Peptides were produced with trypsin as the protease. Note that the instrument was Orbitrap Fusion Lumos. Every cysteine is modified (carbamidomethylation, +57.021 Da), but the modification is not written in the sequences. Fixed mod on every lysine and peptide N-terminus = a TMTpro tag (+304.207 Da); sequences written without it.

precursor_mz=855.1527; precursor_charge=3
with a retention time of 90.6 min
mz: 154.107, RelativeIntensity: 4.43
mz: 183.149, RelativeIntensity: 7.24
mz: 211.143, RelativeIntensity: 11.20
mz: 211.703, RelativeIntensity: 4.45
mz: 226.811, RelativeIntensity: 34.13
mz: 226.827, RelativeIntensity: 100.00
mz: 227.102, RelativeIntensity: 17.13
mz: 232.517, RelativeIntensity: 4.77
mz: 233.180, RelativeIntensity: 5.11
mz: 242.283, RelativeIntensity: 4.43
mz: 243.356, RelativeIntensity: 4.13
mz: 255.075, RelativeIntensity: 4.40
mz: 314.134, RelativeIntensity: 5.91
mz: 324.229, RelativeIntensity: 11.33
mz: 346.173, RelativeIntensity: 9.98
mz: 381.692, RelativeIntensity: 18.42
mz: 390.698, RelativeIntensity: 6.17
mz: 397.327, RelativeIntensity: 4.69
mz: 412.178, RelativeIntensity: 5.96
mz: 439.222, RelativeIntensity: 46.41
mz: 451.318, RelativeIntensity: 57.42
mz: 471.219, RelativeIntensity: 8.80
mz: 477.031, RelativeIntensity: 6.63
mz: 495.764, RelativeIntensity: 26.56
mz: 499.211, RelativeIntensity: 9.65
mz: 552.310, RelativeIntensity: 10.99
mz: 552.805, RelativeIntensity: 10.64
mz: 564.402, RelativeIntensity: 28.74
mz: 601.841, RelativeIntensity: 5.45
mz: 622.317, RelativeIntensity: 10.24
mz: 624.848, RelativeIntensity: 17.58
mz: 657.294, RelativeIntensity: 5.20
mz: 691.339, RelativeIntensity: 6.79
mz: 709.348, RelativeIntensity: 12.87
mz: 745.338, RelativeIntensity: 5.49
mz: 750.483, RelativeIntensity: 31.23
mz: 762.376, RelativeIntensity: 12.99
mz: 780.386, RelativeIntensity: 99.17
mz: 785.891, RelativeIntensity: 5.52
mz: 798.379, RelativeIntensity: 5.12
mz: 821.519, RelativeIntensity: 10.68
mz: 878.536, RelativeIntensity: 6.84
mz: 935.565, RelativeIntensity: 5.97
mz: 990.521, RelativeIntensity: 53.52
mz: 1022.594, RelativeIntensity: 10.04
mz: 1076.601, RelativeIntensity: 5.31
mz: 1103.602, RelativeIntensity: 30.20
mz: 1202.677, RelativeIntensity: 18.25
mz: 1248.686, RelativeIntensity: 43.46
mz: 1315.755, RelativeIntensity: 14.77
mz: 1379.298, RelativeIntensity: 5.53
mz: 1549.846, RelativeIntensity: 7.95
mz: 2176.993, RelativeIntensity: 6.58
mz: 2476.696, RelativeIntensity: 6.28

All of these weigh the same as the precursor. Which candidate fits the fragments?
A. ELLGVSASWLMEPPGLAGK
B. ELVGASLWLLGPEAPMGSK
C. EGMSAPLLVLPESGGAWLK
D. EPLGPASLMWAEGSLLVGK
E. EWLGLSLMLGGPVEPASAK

Answer: C
How many b and y ions does each candidate match? 1 for A, 1 for B, 16 for C, 1 for D and 1 for E.

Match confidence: near certain, 99%
Assignments: int PL-CO at 183.149 | int PL at 211.143 | int PE at 227.102 | int PES at 314.134 | int PLL at 324.229 | y1 at 451.318 | int PESGGA at 499.211 | y2 at 564.402 | b3 at 622.317 | y9++ at 624.848 | b4-H2O at 691.339 | b4 at 709.348 | y3 at 750.483 | b5-H2O at 762.376 | b5 at 780.386 | y4 at 821.519 | y5 at 878.536 | y6 at 935.565 | b7 at 990.521 | y7 at 1022.594 | b8 at 1103.602 | b9 at 1202.677 | y9 at 1248.686 | b10 at 1315.755